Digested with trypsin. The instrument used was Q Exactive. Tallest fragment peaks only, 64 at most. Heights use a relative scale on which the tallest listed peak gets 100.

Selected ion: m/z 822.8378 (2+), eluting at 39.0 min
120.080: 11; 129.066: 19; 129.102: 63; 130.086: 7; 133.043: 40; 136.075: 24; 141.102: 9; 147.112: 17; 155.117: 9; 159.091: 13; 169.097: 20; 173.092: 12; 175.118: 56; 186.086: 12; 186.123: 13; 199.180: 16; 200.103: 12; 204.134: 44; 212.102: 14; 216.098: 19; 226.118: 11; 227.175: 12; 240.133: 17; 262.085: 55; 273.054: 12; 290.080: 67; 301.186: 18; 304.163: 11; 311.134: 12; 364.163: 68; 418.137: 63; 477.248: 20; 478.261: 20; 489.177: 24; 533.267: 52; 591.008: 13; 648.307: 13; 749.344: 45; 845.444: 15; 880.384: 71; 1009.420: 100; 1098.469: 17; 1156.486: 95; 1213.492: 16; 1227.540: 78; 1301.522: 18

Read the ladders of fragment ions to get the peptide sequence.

For the precursor at m/z 822.8378 in charge state 2+, the neutral mass is 1643.661 Da.

y fragments, read from the C-terminus, starting with one water and one proton (19.018):
y1 175.118: +156.100 = R
y2 304.163: +129.045 = E
y 533.267: +229.104 = possibly Q + T (order not shown)
y 648.307: +115.040 = D
y 749.344: +101.037 = T
y 880.384: +131.040 = M
y 1009.420: +129.036 = E
y 1156.486: +147.066 = F
y 1227.540: +71.054 = A
Whole peptide (MH+) minus the last y ion: 417.13 = a gap of unknown composition

From the N-terminus, the b series, with one proton (1.007) as its origin:
b2 290.080: +289.073 = possibly C(+57.02) + E (order not shown)
b3 418.137: +128.057 = Q
b4 489.177: +71.040 = A

Sequence with mass gaps: {289.073}QAFEMTD{229.104}ER.

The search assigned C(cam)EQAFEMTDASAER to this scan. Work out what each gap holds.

C(cam)E weighs 289.073, for the gap of 289.073.
ASA weighs 229.106, for the gap of 229.104.
Calculated mass 1643.656 Da; observed 1643.661 Da.

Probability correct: 0.99
Labelled peaks: y1 +R at 175.118, y2 +E at 304.163, y5 +ASA at 533.267, y6 +D at 648.307, y7 +T at 749.344, y8 +M at 880.384, y9 +E at 1009.420, y10 +F at 1156.486, y11 +A at 1227.540, b2 +C(cam)E at 290.080, b3 +Q at 418.137, b4 +A at 489.177, a1 at 133.043, a2 at 262.085, QA internal at 200.103, Imm-F at 120.080